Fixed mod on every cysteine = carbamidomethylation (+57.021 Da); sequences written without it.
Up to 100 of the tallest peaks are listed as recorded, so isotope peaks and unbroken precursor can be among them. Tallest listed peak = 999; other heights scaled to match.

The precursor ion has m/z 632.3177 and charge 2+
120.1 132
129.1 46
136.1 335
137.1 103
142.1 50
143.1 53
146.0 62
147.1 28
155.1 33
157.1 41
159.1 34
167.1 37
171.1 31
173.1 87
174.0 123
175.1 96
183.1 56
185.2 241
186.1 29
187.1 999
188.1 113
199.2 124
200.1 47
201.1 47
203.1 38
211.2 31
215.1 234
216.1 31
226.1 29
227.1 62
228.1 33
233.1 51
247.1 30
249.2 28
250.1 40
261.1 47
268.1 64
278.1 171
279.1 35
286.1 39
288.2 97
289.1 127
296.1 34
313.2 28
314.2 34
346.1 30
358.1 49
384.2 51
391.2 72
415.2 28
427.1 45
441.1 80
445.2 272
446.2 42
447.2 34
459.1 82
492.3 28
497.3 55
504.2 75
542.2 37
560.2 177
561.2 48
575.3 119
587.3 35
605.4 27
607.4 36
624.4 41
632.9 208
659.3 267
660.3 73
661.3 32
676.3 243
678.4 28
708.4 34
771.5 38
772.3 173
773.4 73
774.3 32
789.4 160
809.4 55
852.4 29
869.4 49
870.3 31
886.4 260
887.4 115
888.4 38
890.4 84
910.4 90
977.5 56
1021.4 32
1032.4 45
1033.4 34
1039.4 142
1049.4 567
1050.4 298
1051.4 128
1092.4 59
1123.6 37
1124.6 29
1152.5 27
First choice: TIYNLVDMER[Label:13C(6)15N(4)] - firm, 99%
Mods: a heavy SILAC label on R10 | Elemental formula: C48[13C]6H88N10[15N]4O18S | From protein: Integrator complex subunit 13 (INTS13, Q9NVM9) | Precursor neutral mass: 1262.621 Da
Assignments:
mz,ion
136.1,Y immonium
167.1,y1-H2O
185.2,y1
187.1,a2
215.1,b2
296.1,y2-H2O
314.2,y2
427.1,y3-H2O
445.2,y3
446.2,y3 iso1
492.3,b4
542.2,y4-H2O
560.2,y4
561.2,y4 iso1
587.3,b5-H2O
605.4,b5
659.3,y5
660.3,y5 iso1
676.3,a6
772.3,y6
773.4,y6 iso1
869.4,y7-NH3
870.3,y7-NH3 iso1
886.4,y7
887.4,y7 iso1
1032.4,y8-NH3
1033.4,y8-NH3 iso1
1049.4,y8
1050.4,y8 iso1

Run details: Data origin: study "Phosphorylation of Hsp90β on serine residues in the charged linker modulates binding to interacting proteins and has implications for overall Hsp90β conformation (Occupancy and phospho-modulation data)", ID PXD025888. Derived from Homo sapiens. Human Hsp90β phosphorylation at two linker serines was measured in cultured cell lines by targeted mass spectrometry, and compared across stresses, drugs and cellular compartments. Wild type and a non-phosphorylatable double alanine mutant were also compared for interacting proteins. Instrument = Orbitrap Fusion. Fragments were measured at unit resolution, so match them within 0.5 m/z.